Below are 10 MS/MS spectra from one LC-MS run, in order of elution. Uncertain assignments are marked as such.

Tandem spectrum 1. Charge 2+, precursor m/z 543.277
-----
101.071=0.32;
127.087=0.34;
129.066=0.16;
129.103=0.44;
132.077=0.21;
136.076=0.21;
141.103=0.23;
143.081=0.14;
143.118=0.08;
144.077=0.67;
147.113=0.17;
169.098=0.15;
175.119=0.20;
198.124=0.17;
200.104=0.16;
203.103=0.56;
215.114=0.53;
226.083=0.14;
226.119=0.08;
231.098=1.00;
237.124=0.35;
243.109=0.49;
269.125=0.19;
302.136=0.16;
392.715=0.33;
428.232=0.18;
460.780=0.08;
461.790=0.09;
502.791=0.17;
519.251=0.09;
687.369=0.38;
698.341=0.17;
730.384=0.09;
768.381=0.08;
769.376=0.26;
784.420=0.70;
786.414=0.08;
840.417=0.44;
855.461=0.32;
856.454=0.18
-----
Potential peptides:
  TEAPPKEE(+57.02)K - 0.30
  TEAPPKE(+57.02)EK - 0.25
  TEAPPK(+57.02)EEK - 0.15
Too few site-determining ions to place the modification firmly.
Ion assignments (best match): b2 (231.098); y6 (784.420); a2 (203.103); y1-H2O (129.103); y5 (687.369); y6(2+) (392.715); y7 (855.461); y7(2+) (428.232); y1 (147.113); b3 (302.136)

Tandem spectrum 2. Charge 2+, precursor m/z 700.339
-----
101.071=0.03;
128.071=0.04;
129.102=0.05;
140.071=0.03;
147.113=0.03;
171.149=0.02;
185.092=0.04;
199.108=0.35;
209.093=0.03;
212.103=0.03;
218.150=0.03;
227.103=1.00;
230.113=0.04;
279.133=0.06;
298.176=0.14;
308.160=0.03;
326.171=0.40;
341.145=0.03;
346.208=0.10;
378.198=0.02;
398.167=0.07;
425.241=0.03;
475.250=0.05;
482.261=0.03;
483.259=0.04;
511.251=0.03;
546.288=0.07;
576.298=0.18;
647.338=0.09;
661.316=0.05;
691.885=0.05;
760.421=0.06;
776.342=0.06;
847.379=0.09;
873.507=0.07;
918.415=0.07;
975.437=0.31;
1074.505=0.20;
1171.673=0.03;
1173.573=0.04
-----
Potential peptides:
  (+26.02)-EAVVGAADDAEGAAK - 0.90
Ion assignments: b2 (227.103); b3 (326.171); a2 (199.108); y11 (975.437); y12 (1074.505); a3 (298.176); y4 (346.208); y9 (847.379); y10 (918.415); y6 (546.288); y8 (776.342); y1-H2O (129.102); y5 (475.250); y7 (661.316); y13 (1173.573); a1 (128.071); y1 (147.113); y2 (218.150); b2-H2O (209.093); b3-H2O (308.160); b4 (425.241); b5 (482.261)

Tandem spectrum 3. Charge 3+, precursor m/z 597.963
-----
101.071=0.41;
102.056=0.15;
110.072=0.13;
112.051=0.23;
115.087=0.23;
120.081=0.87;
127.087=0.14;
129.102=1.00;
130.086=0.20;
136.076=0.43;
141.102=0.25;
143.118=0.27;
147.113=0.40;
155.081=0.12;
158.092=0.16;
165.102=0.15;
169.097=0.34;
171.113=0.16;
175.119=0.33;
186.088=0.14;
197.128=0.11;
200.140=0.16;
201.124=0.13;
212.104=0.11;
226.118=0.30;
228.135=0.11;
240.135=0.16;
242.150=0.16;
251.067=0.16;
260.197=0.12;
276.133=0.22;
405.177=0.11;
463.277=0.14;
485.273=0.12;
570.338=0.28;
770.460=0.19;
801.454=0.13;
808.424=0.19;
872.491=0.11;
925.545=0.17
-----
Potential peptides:
  FQEAM(+15.99)QDPQLQAQLK selected as M+1 - 0.80
Ion assignments: y1-H2O (129.102); imm(F) (120.081); imm(Q) (101.071); y1 (147.113); b2 (276.133); y1-NH3 (130.086); y8 (925.545); imm(E) (102.056); y8(2+) (463.277); y2 (260.197); b3 (405.177)

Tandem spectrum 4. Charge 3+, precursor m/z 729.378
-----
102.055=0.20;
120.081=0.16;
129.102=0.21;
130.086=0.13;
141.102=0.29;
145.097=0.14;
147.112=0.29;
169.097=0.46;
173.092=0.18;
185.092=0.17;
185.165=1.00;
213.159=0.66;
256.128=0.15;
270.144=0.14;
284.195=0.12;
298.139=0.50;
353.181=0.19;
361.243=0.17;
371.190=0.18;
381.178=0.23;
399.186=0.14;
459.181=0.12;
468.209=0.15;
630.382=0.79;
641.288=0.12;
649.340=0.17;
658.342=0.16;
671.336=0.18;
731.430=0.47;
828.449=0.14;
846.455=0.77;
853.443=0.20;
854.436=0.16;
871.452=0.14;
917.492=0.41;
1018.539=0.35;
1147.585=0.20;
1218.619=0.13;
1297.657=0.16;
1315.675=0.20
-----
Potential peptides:
  IVAN(+0.98)GNTLSPAETADTPTATIK - 0.80
  IVANGN(+0.98)TLSPAETADTPTATIK - 0.15
Too few site-determining ions to place the modification firmly.
Ion assignments (best match): a2 (185.165); y6 (630.382); y8 (846.455); b2 (213.159); internal PAE (298.139); y7 (731.430); internal PA (169.097); y9 (917.492); y10 (1018.539); internal PA-CO (141.102); y1 (147.112); y1-H2O (129.102); imm(E) (102.055); y13 (1315.675); y11 (1147.585); b9-H2O (853.443); internal TA (173.092); internal TPTA (371.190); b7 (671.336); y3 (361.243); internal SP (185.092); y13-H2O(2+) (649.340); y13-H2O (1297.657); y13(2+) (658.342); internal SPA (256.128); internal PAET (399.186); internal TA-CO (145.097); b9 (871.452); internal PTA (270.144); y8-H2O (828.449); y12 (1218.619); y1-NH3 (130.086); b3 (284.195)

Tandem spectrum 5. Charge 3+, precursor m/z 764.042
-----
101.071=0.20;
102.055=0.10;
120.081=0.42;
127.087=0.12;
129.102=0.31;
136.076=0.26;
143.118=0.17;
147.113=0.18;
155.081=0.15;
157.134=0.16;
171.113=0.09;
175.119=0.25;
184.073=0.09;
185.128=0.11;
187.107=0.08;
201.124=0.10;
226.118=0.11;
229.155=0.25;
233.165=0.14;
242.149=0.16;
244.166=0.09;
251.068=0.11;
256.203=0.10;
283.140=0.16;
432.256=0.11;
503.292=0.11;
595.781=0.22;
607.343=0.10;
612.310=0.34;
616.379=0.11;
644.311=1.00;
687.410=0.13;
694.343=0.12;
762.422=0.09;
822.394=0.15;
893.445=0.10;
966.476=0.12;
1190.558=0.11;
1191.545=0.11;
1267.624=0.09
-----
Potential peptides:
  ALGESGSPEEGLQQM(+15.99)AALAGSLR selected as M+2 - 0.30
  ALGESGSPEEGLQ(+0.98)QM(+15.99)AALAGSLR selected as M+1 - 0.30
  ALGESGSPEEGLQQ(+0.98)M(+15.99)AALAGSLR selected as M+1 - 0.25
The extra dalton could be deamidation or an isotope peak.
Ion assignments (best match): y1 (175.119); imm(Q) (101.071); a2 (157.134); b3 (242.149); y7 (687.410); b2 (185.128); y5 (503.292); y4 (432.256); y6 (616.379); imm(E) (102.055)

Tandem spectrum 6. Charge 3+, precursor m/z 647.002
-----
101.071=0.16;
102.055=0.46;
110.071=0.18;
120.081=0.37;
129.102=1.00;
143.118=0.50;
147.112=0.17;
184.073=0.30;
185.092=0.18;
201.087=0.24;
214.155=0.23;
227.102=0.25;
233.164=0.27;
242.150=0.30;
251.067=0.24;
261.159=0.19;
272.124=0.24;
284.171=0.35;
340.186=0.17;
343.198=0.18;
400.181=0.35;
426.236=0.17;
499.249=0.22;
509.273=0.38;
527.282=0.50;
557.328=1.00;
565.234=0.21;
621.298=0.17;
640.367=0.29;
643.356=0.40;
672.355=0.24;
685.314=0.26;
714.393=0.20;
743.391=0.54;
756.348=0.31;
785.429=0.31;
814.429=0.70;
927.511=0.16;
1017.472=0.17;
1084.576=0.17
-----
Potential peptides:
  (+57.02)-VDQVEGAVAEVAAPYVHK - 0.75
Ion assignments: a1 (129.102); imm(E) (102.055); y5 (643.356); b3 (400.181); y2 (284.171); y7 (785.429); b7 (756.348); internal AVA (242.150); b6 (685.314); b2 (272.124); b4 (499.249); y6 (714.393); imm(H) (110.071); y1 (147.112); y10 (1084.576); imm(Q) (101.071)

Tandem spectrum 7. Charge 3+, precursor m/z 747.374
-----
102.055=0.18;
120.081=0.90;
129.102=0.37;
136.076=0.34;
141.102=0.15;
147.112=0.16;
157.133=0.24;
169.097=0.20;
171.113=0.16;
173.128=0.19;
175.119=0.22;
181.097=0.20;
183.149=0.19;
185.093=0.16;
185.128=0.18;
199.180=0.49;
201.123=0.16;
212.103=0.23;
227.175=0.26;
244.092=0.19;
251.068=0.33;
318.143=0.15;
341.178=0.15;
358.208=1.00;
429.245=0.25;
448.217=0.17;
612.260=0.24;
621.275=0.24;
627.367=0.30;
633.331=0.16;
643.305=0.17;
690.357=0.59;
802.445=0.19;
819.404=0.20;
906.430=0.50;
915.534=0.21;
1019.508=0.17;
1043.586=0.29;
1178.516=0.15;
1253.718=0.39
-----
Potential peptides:
  LLGESTSFTSPTLSEGGFAPNK - 0.90
Ion assignments: y3 (358.208); imm(F) (120.081); y7 (690.357); y9 (906.430); a2 (199.180); y1-H2O (129.102); b2 (227.175); y4 (429.245); internal PN (212.103); y8 (819.404); internal AP (169.097); internal LS-CO (173.128); internal EGG (244.092); imm(E) (102.055); y10 (1019.508); y6 (633.331); internal LS (201.123); y1 (147.112); internal LG (171.113); internal SP (185.093); internal AP-CO (141.102); y3-NH3 (341.178)

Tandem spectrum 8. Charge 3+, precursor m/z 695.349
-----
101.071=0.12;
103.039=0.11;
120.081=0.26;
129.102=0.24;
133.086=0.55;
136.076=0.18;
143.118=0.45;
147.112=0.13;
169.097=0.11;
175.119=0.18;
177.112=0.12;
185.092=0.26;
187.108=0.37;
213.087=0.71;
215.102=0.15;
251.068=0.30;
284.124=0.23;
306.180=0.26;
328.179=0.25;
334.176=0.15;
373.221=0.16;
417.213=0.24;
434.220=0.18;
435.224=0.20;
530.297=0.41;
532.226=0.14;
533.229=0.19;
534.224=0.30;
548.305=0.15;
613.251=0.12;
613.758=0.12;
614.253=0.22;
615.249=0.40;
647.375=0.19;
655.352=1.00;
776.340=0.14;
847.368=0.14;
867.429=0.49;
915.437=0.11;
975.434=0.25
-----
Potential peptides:
  (+57.02)-LYTLVATDPDAPDPANPTR - 0.40
Ion assignments: y6 (655.352); internal DP (213.087); y8 (867.429); a1 (143.118); b4-H2O (530.297); a2 (306.180); internal DP-CO (185.092); y6(2+) (328.179); b3-H2O (417.213); internal PDA (284.124); b3 (435.224); b5 (647.375); y8(2+) (434.220); y1 (175.119); imm(Y) (136.076); y3 (373.221); b2 (334.176); b4 (548.305); internal AP (169.097)

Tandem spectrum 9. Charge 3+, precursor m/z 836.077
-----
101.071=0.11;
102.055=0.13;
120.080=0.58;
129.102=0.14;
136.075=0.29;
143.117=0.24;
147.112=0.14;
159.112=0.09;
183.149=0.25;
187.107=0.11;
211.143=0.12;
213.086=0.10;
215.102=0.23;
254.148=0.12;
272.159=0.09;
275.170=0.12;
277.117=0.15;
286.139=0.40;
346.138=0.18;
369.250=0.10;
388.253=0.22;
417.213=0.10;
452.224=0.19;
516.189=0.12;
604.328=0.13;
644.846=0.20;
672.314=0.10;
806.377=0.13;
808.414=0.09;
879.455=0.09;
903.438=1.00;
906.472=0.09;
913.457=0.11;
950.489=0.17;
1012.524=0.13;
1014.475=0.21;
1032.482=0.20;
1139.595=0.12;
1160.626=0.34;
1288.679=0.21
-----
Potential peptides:
  VDAVTGEIAGVFESVQ(+0.98)PSDTDLGAK - 0.98
Ion assignments: y9 (903.438); imm(F) (120.080); b3 (286.139); b2 (215.102); y4 (388.253); y10-H2O (1014.475); y10 (1032.482); y9(2+) (452.224); internal FE (277.117); y1 (147.112); y1-H2O (129.102); imm(E) (102.055); b11 (1012.524); y8 (806.377); y6 (604.328); y3 (275.170); internal AVT-H2O (254.148); internal PSDTD (516.189); b10 (913.457); a2 (187.107); b7 (672.314); internal AVT (272.159)

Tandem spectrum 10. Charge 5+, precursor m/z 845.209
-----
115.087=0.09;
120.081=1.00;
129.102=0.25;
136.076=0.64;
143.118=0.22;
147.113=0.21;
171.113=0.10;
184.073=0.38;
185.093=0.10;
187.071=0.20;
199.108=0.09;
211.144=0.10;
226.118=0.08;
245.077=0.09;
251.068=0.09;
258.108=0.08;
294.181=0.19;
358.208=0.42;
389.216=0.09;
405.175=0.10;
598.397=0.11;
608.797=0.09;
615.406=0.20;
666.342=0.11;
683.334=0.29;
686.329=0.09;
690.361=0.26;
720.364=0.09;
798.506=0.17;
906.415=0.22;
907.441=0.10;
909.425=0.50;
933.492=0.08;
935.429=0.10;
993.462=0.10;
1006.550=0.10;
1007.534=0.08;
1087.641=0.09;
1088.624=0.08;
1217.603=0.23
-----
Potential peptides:
  NSIEELGSPDKFLSDNAYLLGESTSFTSPTLSEGGFAPNK selected as M+2 - 0.60
Ion assignments: imm(F) (120.081); imm(Y) (136.076); b17(2+) (909.425); y3 (358.208); b2-H2O (184.073); y7 (690.361); y1-H2O (129.102); y12 (1217.603); internal LG-CO (143.118); y9 (906.415); y1 (147.113); internal GE (187.071); internal SP (185.093); internal LG (171.113); internal PT (199.108); b6 (686.329)

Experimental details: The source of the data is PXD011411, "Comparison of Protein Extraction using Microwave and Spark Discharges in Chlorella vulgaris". Species of origin: Chlorella vulgaris. Experimental condition: material: whole cells; treatment: spark discharge; extract: pellet; time: directly processed. Enzyme used for proteolysis: trypsin. Instrument and fragmentation method: Q Exactive, HCD.